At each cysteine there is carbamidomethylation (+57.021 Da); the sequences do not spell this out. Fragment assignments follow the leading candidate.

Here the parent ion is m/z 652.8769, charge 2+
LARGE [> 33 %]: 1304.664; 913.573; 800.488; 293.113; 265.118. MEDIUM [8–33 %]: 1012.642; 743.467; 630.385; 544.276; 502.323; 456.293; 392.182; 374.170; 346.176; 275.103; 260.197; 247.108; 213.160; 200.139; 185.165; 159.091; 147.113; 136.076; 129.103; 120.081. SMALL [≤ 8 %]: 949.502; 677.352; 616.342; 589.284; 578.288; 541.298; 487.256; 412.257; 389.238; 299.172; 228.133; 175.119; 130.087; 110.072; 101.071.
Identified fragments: 147.113 [y1], 260.197 [y2], 389.238 [y3], 502.323 [y4], 630.385 [y5], 743.467 [y6], 800.488 [y7], 913.573 [y8], 1012.642 [y9], 293.113 [b2], 392.182 [b3], 129.103 [y1-H2O], 130.087 [y1-NH3], 275.103 [b2-H2O], 374.170 [b3-H2O], 487.256 [b4-H2O], 544.276 [b5-H2O], 265.118 [a2], 185.165 [internal VL-CO], 213.160 [internal VL], 299.172 [internal GLQ], 412.257 [internal LGLQ], 101.071 [Imm-Q], 136.076 [Imm-Y]
Candidates, best first:
  EYVLGLQLELK - high, 99%
Elemental formula: C61H101N13O18
Intensity explained: 76%
Bonds covered: 9 of 10
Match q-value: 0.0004
Precursor neutral mass: 1303.739 Da

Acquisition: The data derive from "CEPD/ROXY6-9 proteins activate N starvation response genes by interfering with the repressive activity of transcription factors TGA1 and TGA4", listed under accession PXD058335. The biological source of the sample is Arabidopsis thaliana. The sample: strain: Col-0; material: root; treatment: biotin 150 µM, 1 h; extract: streptavidin pull-down of biotinylated proteins. For digestion, trypsin was used. MS used: Q Exactive HF. The peak lists were processed by MaxQuant, which moves fragments of known charge to their 1+ m/z.